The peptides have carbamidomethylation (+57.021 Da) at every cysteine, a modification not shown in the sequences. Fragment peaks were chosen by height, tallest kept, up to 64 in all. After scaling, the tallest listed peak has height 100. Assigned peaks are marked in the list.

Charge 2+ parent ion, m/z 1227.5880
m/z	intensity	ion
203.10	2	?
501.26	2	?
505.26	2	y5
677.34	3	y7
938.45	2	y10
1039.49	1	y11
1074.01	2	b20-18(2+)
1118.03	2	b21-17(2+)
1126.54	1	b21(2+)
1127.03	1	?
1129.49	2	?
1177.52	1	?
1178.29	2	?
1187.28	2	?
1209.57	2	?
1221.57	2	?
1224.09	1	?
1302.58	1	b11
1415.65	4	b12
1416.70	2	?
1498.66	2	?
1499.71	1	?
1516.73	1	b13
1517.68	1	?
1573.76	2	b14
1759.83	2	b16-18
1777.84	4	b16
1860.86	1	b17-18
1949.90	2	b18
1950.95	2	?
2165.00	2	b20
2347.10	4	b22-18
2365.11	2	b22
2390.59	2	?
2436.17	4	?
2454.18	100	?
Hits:
  ELGMPIVM(+15.99)HDYLTGGFTANTSLA	tentative
  ELGM(+15.99)PIVMHDYLTGGFTANTSLA	tentative
The peaks do not settle the modification site.
Neutral mass: 2453.161 Da

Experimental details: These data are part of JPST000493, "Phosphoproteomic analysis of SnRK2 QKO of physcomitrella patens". The proteins were cleaved with trypsin. The mass spectrometer used for acquisition was TripleTOF 5600.